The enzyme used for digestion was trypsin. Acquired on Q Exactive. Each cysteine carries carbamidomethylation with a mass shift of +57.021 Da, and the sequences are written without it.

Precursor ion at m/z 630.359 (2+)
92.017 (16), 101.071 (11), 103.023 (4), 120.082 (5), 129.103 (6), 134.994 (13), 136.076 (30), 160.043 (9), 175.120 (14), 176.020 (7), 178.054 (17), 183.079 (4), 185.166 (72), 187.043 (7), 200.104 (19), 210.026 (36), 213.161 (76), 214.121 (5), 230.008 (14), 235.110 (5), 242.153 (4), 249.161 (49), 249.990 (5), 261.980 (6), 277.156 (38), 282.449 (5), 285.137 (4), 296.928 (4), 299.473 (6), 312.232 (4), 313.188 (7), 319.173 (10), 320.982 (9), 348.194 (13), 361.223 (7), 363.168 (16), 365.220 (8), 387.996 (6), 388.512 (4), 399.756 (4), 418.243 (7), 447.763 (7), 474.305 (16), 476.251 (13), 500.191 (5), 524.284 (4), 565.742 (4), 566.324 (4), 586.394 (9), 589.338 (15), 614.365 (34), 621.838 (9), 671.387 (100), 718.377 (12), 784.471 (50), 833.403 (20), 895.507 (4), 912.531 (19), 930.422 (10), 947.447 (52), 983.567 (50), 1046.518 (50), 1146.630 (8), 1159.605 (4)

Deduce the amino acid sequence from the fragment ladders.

Precursor record: m/z 630.359 | charge 2+ | neutral mass 1258.703 Da.

In the y series, reading runs from the C-terminus and begins at water plus a proton (19.018):
y1 175.120: +156.102 = R
y3 319.173: +144.053 = a gap consistent with G + S
y4 418.243: +99.070 = V
y6 614.365: +196.122 = a gap consistent with P + V
y7 671.387: +57.022 = G
y8 784.471: +113.084 = L/I
y9 912.531: +128.060 = Q
y10 983.567: +71.036 = A
y11 1146.630: +163.063 = Y
Subtracting the last y ion from MH+: 113.08 = L/I

b ladder from the N-terminus, baseline proton = 1.007:
b2 277.156: +276.149 = a gap consistent with L/I + Y
b3 348.194: +71.038 = A
b4 476.251: +128.057 = Q
b5 589.338: +113.087 = L/I

The steps fix LYAQLG[196.122]V[144.053]R, where a mass stands for residues that they leave open. I and L are not distinguished.

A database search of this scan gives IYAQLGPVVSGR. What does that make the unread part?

196.122: PV, 196.121 by calculation
144.053: SG, 144.053 by calculation
Whole peptide: calculated 1258.703 Da, measured 1258.703.

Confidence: very high, 99%
Marked peaks: {"imm. Q": 101.07, "imm. Y": 136.08, "y1+": 175.12, "internal-AQ": 200.10, "internal-YA": 235.11, "internal-QL": 242.15, "a2+": 249.16, "b2+": 277.16, "internal-AQL": 313.19, "y3+": 319.17, "b3+": 348.19, "internal-YAQ": 363.17, "y4+": 418.24, "y9-H2O++": 447.76, "b4+": 476.25, "b5+": 589.34, "y6+": 614.37, "y7+": 671.39, "y8+": 784.47, "y9-NH3+": 895.51, "y9+": 912.53, "y10+": 983.57, "y11+": 1146.63}